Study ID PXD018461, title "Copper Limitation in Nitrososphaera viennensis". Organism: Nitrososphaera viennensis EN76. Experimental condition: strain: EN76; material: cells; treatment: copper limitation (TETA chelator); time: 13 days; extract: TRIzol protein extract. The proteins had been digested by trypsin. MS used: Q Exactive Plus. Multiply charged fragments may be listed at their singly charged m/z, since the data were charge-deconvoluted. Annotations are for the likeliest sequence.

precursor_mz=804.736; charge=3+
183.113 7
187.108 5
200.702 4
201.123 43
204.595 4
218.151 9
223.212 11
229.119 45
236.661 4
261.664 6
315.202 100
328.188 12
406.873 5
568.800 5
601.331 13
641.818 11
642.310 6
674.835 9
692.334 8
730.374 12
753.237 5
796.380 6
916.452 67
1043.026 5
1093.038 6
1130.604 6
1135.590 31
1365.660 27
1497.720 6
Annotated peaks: 218.15 -> y2 | 315.20 -> y3 | 601.33 -> y6 | 730.37 -> y7 | 916.45 -> y8 | 1130.60 -> y10 | 1043.03 -> y18^2 | 229.12 -> b2 | 328.19 -> b3 | 641.82 -> b11^2 | 692.33 -> b12^2 | 1365.66 -> b12-H2O | 201.12 -> a2
Proposed sequence: EVVAHQRDAFETLWENATPAK
Conf.: strong, 90%
Elemental formula: C107H162N30O34; Calculated mass: 2411.1870 Da; Explained intensity: 75%; Source protein: Uncharacterized protein (NVIE_028100, A0A060HPL9); Residues: 119-139; Species: Nitrososphaera viennensis